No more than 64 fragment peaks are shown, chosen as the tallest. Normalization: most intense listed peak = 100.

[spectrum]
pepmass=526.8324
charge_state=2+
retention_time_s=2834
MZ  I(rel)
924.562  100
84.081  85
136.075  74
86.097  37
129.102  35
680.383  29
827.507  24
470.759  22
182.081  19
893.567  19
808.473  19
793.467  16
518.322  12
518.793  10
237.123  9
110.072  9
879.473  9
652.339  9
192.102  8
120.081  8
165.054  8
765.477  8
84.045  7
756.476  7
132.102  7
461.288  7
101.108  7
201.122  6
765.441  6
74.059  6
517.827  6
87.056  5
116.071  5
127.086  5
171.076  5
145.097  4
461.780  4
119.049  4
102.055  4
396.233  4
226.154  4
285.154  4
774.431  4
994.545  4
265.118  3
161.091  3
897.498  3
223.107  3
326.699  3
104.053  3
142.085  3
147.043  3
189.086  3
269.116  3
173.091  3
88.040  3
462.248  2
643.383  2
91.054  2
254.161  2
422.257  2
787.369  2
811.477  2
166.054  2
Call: KPAIRNQII
Match probability: 99%
Alternative assignments: none found
Elemental formula: C47H85N15O12
Calculated mass: 1051.6502 Da
Error: +0.0 ppm
Intensity explained: 49%
Cleavages seen: 6 of 8
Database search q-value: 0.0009
Observed mass: 1051.650 Da
Residues whose order the peaks leave open: R5-Q7
Labelled peaks: Q-NH3 immonium (84.05), K-NH3 immonium (84.08), L/I immonium (86.10), N immonium (87.06), a1+ (101.11), y1+ (132.10), b2+ (226.15), b7-NH3++ (396.23), b8++ (461.29), prec-H2O++ (517.83), prec-NH3++ (518.32), y5+ (643.38), int(PAIRNQ) (680.38), y6+ (756.48), b7+ (808.47), y7+ (827.51), y8+ (924.56)

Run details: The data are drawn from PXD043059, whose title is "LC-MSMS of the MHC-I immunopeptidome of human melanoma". Sample species: Homo sapiens. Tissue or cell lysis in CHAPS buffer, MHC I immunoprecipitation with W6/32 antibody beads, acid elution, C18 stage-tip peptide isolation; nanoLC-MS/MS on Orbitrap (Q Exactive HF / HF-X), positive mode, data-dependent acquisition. Sample conditions: extract: MHC class I immunoprecipitated peptides. Digestion: none; peptides measured without protease treatment.